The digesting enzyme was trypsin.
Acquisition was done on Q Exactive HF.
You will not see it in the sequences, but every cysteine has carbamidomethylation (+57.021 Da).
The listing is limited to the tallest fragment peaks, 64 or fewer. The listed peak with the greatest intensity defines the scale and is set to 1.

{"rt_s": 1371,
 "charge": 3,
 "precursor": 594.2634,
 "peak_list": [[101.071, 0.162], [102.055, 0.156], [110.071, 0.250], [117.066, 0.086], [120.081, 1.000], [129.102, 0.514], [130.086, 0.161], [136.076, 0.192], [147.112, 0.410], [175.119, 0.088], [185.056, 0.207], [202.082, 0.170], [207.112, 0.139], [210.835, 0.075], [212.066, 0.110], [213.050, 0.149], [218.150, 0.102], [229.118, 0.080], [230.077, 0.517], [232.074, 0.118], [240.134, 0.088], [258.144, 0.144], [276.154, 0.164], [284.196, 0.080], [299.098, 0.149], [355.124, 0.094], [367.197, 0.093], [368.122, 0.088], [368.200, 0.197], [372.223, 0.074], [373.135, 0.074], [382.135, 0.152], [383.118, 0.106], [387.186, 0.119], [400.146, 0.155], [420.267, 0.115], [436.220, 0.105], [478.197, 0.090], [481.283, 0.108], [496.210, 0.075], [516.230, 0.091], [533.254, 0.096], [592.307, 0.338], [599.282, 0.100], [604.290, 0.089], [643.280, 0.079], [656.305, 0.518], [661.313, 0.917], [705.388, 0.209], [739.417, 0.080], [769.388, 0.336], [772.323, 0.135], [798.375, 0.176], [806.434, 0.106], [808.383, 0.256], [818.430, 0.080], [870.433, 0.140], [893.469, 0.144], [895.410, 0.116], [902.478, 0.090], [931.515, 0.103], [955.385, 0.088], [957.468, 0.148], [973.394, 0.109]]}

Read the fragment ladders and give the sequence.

The precursor appears at m/z 594.2634 with charge 3+; its neutral mass is 1779.768 Da.

y series, C-terminal end first, starting from the mass of water plus a proton (19.018):
y1 147.112: +128.094 = K
y2 276.154: +129.042 = E
y4 533.254: +257.100 = a gap consistent with A + W, or C(+57.02) + P, or E + Q
y5 604.290: +71.036 = A
y6 661.313: +57.023 = G
y7 808.383: +147.070 = F
y8 895.410: +87.027 = S
From: last y ion; to: whole peptide (MH+); difference: 885.37 = a gap of unknown composition

b ions in order from the N-terminus, measured from a proton (1.007):
b(n) 496.210: +495.203 = a gap of unknown composition
b(n) 643.280: +147.070 = F
b(n) 772.323: +129.043 = E
b(n) 973.394: +201.071 = a gap consistent with N + S

Between the cleavages of b 772.323 and y 895.410, by the precursor mass: 114.05 = N

Sequence with mass gaps: [495.203 Da]FENSFGA[257.100 Da]EK.

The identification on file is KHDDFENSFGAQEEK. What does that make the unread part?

495.203 Da is KHDD, whose residues add up to 495.208.
257.100 Da is QE, whose residues add up to 257.101.
Total: 1779.770 Da calculated, 1779.768 Da from the precursor.

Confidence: almost certain
Ions assigned: 101.071 -> imm(Q); 102.055 -> imm(E); 110.071 -> imm(H); 120.081 -> imm(F); 129.102 -> y1-H2O; 130.086 -> y1-NH3; 147.112 -> y1; 258.144 -> y2-H2O; 276.154 -> y2; 387.186 -> y3-H2O; 478.197 -> b4-H2O; 496.210 -> b4; 516.230 -> y4-NH3; 533.254 -> y4; 604.290 -> y5; 643.280 -> b5; 661.313 -> y6; 772.323 -> b6; 808.383 -> y7; 895.410 -> y8; 955.385 -> b8-H2O; 973.394 -> b8